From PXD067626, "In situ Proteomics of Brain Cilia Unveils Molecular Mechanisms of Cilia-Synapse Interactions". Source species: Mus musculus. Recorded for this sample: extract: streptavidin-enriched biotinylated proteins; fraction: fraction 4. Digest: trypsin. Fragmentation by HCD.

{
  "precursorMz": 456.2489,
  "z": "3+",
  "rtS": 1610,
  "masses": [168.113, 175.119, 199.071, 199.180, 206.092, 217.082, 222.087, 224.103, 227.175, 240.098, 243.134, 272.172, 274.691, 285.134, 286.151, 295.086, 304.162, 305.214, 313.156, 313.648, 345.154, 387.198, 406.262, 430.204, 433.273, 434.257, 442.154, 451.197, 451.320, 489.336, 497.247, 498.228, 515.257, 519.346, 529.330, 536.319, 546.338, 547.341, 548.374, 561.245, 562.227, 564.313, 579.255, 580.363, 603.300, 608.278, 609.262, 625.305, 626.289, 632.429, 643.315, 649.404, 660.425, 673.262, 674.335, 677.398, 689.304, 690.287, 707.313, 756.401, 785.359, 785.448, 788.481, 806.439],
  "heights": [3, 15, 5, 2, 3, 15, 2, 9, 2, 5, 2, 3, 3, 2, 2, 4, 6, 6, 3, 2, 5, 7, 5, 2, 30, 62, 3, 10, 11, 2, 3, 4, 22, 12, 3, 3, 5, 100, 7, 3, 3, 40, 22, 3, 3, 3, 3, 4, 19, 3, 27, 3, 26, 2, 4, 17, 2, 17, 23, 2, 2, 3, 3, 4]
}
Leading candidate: [+304.2071]-ELLQQM[+15.9949]ER
Conf.: 99%
Mods: a TMTpro tag on the N-terminus and oxidation on M6; Formula: C51[13C]7H100N14[15N]2O19S; Intensity explained: 62%; Cleavages seen: 7 of 7; From protein: Glutathione S-transferase LANCL1 (Lancl1, O89112); Position in protein: 42-49; Neutral mass: 1365.725 Da; Residues the ladder does not order: none
Fragment ions:
y1: 175.119
int(LL-CO): 199.180
int(LL): 227.175
y2-H2O: 286.151
y2: 304.162
whole tag: 305.214
y5-H2O 2+: 345.154
y3-CH4SO: 387.198
a1: 406.262
b1: 434.257
y3: 451.197
y4-CH4SO: 515.257
a2: 519.346
b2-H2O: 529.330
b2: 547.341
y4-H2O: 561.245
y4-NH3: 562.227
y4: 579.255
a3: 632.429
y5-CH4SO: 643.315
b3: 660.425
y5-H2O: 689.304
y5-NH3: 690.287
y5: 707.313
y6-CH4SO: 756.401
b4: 788.481